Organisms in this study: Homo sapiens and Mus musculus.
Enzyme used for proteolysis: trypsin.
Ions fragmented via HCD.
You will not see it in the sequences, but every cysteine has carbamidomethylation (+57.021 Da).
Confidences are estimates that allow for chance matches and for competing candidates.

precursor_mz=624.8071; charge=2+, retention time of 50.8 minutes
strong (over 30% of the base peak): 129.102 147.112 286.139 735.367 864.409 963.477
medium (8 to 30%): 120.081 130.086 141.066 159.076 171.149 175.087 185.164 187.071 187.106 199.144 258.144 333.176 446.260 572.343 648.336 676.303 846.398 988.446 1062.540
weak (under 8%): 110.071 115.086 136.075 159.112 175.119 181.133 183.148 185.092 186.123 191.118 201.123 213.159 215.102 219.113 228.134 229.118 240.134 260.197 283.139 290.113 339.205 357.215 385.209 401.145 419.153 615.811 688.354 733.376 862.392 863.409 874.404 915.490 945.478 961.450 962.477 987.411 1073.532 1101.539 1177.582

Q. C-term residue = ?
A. That is lysine (K).

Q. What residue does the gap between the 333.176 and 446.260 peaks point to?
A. Here the gap is 113.084, a match for leucine or isoleucine (L/I) with its residue mass of 113.084.

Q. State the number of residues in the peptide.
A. It contains 11 residues.

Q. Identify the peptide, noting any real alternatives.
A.
1. ADVVESW(ox)IGEK, highly likely, 90%

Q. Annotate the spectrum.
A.
* 129.102 = y1-H2O
* 130.086 = y1-NH3
* 147.112 = y1
* 159.076 = a2
* 171.149 = internal VV-CO
* 187.071 = b2
* 187.106 = internal DV-CO
* 199.144 = internal VV
* 201.123 = internal VE-CO
* 215.102 = internal DV
* 229.118 = internal VE
* 258.144 = a3
* 286.139 = b3
* 290.113 = internal SW(ox)
* 333.176 = y3
* 357.215 = a4
* 385.209 = b4
* 401.145 = internal ESW(ox)-H2O
* 419.153 = internal ESW(ox)
* 446.260 = y4
* 648.336 = y5
* 735.367 = y6
* 846.398 = y7-H2O
* 864.409 = y7
* 963.477 = y8
* 1062.540 = y9
* 1177.582 = y10

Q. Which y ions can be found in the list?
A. y1, y3, y4, y5, y6, y7, y8, y9 and y10.

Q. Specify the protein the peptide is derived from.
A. Spectrin alpha chain, non-erythrocytic 1 (SPTAN1, Q13813, Homo sapiens), residues 1985 to 1995; the same sequence is also encoded elsewhere (other genes: 2).

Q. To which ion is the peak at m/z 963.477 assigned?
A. That's y8 at m/z 963.477, in other words the last 8 residues (VESWIGEK), charge 1+.

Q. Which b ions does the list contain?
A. b2, b3 and b4.